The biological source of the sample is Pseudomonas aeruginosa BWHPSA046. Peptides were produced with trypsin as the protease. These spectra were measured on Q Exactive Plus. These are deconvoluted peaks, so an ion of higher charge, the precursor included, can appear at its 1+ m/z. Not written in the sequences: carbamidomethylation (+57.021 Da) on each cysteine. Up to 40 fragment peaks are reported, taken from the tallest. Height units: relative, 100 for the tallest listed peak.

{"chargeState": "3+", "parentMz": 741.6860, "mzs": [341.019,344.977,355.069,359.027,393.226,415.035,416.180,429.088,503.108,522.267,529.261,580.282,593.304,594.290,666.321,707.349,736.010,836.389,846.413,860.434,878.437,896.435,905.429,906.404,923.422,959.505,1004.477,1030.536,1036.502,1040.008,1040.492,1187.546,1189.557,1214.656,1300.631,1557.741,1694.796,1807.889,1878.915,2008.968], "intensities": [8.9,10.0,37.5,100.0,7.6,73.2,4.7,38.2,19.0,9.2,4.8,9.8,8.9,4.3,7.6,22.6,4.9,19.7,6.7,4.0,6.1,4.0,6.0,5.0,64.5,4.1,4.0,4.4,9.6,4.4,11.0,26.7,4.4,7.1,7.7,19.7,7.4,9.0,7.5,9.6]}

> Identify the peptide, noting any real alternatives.
SGAEAIHPGYGFLSENAEFAR, 99%

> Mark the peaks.
393.226 y(3); 416.180 b(5); 522.267 y(4); 529.261 b(6); 593.304 y(5); 666.321 b(7); 707.349 y(6); 736.010 prec-NH3 3+; 836.389 y(7); 906.404 y(8)-NH3; 923.422 y(8); 1004.477 y(18) 2+; 1036.502 y(9); 1040.008 y(19) 2+; 1040.492 b(11); 1187.546 b(12); 1300.631 b(13); 1557.741 y(14); 1694.796 y(15); 1807.889 y(16); 1878.915 y(17)

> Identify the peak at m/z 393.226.
m/z 393.226 is y(3): the last 3 residues (FAR), charge 1+.

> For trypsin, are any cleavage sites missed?
Count: 0.